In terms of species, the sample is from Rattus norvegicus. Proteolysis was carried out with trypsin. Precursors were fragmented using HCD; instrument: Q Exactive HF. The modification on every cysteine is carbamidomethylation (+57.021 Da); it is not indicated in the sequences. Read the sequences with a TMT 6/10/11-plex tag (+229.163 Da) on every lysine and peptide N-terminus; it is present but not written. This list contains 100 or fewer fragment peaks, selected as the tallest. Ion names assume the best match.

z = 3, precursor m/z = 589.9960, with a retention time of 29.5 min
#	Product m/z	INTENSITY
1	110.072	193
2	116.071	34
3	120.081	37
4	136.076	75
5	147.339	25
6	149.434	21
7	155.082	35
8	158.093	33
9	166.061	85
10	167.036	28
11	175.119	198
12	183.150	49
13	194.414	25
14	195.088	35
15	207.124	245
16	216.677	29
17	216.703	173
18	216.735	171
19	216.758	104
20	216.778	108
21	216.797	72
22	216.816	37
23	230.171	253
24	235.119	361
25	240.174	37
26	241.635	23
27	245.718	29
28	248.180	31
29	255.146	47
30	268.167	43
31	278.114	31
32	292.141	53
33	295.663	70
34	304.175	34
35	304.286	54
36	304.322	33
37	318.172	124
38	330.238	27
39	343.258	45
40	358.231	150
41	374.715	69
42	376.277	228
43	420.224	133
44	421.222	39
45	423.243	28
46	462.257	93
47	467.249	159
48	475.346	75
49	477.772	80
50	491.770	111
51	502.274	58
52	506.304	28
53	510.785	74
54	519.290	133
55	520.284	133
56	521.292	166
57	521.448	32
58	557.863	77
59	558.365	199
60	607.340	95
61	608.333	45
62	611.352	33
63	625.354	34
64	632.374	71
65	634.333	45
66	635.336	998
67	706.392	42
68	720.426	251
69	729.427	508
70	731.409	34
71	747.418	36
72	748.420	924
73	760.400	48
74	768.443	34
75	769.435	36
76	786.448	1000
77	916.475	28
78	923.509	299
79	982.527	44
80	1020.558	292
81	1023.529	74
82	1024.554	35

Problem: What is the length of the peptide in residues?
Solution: Its length is 14 residues.

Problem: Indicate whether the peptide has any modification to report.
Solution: Negative.

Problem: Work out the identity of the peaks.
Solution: [(175.119, "y1 +R"), (420.224, "y4 +GST"), (519.290, "y5 +V"), (632.374, "y6 +I"), (729.427, "y7 +P"), (786.448, "y8 +G"), (923.509, "y9 +H"), (462.257, "y9²⁺"), (1020.558, "y10 +P"), (510.785, "y10²⁺"), (358.231, "b1 +Q"), (521.292, "b2 +Y"), (635.336, "b3 +N"), (748.420, "b4 +I"), (982.527, "b6 +PH"), (491.770, "b6²⁺"), (520.284, "b7²⁺ +G"), (625.354, "b9²⁺ +PI"), (158.093, "y1-NH3"), (768.443, "y8-H2O"), (502.274, "y10-NH3²⁺"), (330.238, "a1"), (607.340, "a3"), (720.426, "a4"), (155.082, "int. GP"), (195.088, "int. HG"), (207.124, "int. PH-CO"), (235.119, "int. PH"), (268.167, "int. GPI"), (278.114, "int. YN"), (292.141, "int. PHG"), (110.072, "immonium H"), (136.076, "immonium Y"), (230.171, "tag ion")]

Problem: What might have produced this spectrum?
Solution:
1. QYNIPHGPIVGSTR, probability 99%

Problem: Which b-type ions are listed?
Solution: b1, b2, b3, b4, b6, b7 and b9.

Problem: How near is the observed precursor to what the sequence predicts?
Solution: Referenced to the computed m/z of 589.9950, the error is +1.8 ppm.

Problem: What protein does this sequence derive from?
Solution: Emd protein (Emd, A0A0G2KAZ3), residues 18 to 31.

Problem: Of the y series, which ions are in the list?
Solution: y1, y4, y5, y6, y7, y8, y9 and y10.